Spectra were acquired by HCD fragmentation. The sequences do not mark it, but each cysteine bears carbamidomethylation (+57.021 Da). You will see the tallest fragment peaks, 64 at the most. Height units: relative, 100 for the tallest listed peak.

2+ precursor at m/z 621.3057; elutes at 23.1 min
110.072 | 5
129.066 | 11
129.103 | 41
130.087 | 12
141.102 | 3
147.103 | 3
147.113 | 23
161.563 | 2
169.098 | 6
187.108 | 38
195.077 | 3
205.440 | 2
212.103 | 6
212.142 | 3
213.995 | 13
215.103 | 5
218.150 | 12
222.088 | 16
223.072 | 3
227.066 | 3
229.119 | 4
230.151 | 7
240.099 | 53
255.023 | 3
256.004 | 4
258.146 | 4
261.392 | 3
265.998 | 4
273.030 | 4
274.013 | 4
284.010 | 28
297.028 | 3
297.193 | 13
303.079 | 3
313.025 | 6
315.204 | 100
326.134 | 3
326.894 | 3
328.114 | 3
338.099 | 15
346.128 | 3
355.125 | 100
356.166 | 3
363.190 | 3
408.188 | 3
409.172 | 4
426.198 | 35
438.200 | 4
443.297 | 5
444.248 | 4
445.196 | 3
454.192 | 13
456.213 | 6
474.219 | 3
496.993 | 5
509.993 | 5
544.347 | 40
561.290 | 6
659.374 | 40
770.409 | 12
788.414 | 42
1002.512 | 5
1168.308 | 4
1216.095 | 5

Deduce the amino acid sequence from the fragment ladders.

The precursor is at m/z 621.3057, its charge is 2+, and its neutral mass is 1240.597 Da.

For the y series, read from the C-terminus and start from water plus a proton (19.018):
y1 147.113: +128.095 = K
y2 218.150: +71.037 = A
y3 315.204: +97.054 = P
y4 443.297: +128.093 = K
y5 544.347: +101.050 = T
y6 659.374: +115.027 = D
y7 788.414: +129.040 = E
y9 1002.512: +214.098 = a gap that may be D + V (this step gives no order)
What is left from the last y ion to MH+: 239.09 = residues left unassigned

The b ladder begins at 1.007 (a proton) and is read from the N-terminus:
b? 240.099: +239.092 = residues left unassigned
b? 355.125: +115.026 = D
b? 454.192: +99.067 = V

That gives [239.092 Da]DVEDTKPAK; these steps do not settle the rest.

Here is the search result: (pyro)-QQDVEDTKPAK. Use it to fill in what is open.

Gap 239.092 -> (pyro)-QQ (239.091)
Whole peptide: calculated 1240.594 Da, measured 1240.597.

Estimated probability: 99%
Ions assigned: [(129.103, "y1-H2O"), (130.087, "y1-NH3"), (141.102, "int(PA-CO)"), (147.113, "y1"), (169.098, "int(PA)"), (187.108, "int(DV-CO)"), (212.103, "a2"), (212.142, "int(TK-H2O)"), (215.103, "int(DV)"), (218.150, "y2"), (222.088, "b2-H2O"), (223.072, "b2-NH3"), (229.119, "int(VE)"), (230.151, "int(TK)"), (240.099, "b2"), (297.193, "y3-H2O"), (315.204, "y3"), (328.114, "int(EDT-H2O)"), (338.099, "b3-NH3"), (346.128, "int(EDT)"), (355.125, "b3"), (426.198, "a4"), (443.297, "y4"), (444.248, "y8++"), (445.196, "int(VEDT)"), (454.192, "b4"), (474.219, "int(EDTK)"), (544.347, "y5"), (659.374, "y6"), (770.409, "y7-H2O"), (788.414, "y7"), (1002.512, "y9")]